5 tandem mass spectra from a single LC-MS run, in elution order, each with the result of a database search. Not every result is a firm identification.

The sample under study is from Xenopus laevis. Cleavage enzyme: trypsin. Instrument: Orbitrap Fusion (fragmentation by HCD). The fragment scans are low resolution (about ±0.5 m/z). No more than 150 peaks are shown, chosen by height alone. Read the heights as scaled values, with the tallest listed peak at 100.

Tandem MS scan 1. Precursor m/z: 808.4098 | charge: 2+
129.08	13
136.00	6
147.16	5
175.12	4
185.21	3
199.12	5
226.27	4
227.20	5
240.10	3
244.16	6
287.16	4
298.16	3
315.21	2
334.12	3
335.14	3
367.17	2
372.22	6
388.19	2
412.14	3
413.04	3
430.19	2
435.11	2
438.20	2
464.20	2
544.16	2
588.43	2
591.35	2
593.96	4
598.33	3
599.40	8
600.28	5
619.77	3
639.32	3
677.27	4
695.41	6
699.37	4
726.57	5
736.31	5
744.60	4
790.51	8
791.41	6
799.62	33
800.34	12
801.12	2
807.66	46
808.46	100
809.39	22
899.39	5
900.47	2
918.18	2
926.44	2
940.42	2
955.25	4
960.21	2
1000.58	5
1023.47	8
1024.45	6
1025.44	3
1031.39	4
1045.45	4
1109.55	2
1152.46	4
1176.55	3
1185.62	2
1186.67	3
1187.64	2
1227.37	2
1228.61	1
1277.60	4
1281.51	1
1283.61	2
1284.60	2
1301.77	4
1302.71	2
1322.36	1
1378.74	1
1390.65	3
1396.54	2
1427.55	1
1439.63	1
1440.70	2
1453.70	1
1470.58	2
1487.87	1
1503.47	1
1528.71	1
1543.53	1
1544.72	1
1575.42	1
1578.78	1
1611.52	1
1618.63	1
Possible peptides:
1. QWDWTQGRWPKK: 0.90
2. QWDWTQGRWKPK: 0.05
Precursor mass error: -0.3 ppm
Peak identities (top candidate): p-H2O 2+ = 799.62, y1-H2O = 129.08, p-NH3 2+ = 800.34, b4-NH3 = 599.40, y3 = 372.22, y8 = 1000.58, y7 = 899.39, y1 = 147.16, y10 = 1301.77, y9 2+ = 593.96, a2 = 287.16, b5-H2O = 699.37, y11 2+ = 744.60, b3-NH3 = 413.04, y9 = 1186.67, b3-H2O = 412.14, b2-NH3 = 298.16, b4-H2O = 598.33, b2 = 315.21, y9 isotope = 1187.64, a4 = 588.43, b3 = 430.19, y10-NH3 = 1284.60, y10 isotope = 1302.71, y7 isotope = 900.47, y11-NH3 = 1470.58, y10-H2O = 1283.61

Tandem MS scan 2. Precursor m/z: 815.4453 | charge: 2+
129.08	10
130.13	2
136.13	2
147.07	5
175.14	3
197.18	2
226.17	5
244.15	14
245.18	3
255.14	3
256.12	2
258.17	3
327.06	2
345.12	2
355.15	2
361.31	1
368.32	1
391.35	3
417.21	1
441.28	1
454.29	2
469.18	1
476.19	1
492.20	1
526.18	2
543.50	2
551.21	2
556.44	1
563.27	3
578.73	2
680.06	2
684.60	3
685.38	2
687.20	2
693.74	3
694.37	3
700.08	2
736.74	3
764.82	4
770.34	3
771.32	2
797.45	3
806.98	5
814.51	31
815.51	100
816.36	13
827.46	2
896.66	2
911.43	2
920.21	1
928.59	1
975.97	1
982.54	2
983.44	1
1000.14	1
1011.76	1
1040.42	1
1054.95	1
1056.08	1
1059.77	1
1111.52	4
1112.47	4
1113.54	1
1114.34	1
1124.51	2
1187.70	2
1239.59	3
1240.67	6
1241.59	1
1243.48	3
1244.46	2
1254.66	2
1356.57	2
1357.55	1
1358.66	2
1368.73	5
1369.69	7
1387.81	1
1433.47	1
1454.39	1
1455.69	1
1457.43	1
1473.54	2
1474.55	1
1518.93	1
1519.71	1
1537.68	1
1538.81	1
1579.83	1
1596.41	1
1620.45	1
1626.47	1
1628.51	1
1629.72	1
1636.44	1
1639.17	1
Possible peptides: unassigned

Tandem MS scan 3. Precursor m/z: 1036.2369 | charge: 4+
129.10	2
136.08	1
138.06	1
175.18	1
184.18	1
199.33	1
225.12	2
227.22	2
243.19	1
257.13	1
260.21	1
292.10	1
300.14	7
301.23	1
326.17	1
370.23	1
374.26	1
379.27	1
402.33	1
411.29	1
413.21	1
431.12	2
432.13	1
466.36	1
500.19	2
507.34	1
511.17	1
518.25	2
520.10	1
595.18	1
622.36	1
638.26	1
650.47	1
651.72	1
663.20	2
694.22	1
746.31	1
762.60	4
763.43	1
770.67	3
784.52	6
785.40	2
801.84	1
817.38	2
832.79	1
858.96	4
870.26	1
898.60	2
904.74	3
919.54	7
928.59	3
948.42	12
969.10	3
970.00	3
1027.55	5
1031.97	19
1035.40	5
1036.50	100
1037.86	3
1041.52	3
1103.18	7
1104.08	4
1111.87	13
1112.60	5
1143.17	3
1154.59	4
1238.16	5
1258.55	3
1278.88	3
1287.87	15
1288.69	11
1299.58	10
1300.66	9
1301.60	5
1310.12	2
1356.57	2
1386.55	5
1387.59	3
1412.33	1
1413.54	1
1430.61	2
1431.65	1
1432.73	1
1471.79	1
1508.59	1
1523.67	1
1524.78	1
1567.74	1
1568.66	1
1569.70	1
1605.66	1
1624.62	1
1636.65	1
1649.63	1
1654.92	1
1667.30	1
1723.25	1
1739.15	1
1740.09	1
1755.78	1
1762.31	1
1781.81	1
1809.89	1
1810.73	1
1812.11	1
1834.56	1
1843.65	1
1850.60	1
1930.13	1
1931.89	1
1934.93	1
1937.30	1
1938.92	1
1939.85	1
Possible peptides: no confident match

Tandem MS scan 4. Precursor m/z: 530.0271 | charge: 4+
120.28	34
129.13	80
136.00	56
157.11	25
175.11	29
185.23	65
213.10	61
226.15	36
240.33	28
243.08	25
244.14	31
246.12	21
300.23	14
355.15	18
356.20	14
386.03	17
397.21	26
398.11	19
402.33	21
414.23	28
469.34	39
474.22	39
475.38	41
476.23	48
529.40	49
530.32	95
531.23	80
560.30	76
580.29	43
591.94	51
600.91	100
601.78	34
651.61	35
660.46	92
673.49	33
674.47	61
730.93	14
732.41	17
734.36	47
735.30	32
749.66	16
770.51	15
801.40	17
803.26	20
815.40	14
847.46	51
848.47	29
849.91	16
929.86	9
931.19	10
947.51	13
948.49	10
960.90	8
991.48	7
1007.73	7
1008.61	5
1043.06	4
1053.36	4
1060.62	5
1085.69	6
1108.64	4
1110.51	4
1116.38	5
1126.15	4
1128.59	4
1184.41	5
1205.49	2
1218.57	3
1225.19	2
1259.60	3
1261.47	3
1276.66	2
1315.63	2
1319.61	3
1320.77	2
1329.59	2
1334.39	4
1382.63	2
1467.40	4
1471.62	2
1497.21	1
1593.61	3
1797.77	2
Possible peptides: unassigned

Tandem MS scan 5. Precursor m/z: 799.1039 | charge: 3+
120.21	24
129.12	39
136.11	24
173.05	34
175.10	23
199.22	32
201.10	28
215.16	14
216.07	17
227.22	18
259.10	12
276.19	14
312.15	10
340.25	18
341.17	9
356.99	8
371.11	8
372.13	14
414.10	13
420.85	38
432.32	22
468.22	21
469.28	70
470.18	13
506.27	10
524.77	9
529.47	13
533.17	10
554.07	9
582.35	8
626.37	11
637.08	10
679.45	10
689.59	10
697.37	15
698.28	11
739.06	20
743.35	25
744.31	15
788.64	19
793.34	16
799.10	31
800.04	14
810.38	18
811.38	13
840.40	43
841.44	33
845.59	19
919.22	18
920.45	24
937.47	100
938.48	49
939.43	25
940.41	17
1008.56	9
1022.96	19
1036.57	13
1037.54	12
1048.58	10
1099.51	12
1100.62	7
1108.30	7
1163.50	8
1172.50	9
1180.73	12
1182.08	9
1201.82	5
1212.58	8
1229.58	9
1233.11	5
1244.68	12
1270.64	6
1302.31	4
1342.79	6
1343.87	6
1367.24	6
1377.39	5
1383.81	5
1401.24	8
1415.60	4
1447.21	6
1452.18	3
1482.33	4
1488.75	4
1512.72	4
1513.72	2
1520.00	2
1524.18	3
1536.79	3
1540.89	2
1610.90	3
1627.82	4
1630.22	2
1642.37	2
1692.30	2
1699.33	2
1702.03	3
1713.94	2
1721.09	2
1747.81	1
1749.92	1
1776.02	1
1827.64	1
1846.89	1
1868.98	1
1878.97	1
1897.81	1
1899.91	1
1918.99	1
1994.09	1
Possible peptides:
1. LLPIEGANDLFFQPPPLTPTSK: 0.90
Precursor mass error: +2.7 ppm
Protein match: Protein O-GlcNAcase (oga.L, A0A1L8FJB9)
Peak identities: y9 = 937.47, y9 2+ = 469.28, y9 isotope = 938.48, y8 = 840.40, y1-H2O = 129.12, y8 2+ = 420.85, a2 = 199.22, y7 = 743.35, y9-NH3 = 920.45, y4 = 432.32, b2 = 227.22, y2-H2O = 216.07, p-H2O 3+ = 793.34, y7 isotope = 744.31, y7 2+ = 372.13, b10 or y19 2+ = 1036.57, y4-H2O = 414.10, y10-NH3 = 1048.58, y5 = 533.17, b6 2+ = 312.15, a10 = 1008.56, y11 = 1212.58, y15 = 1702.03, b16 = 1749.92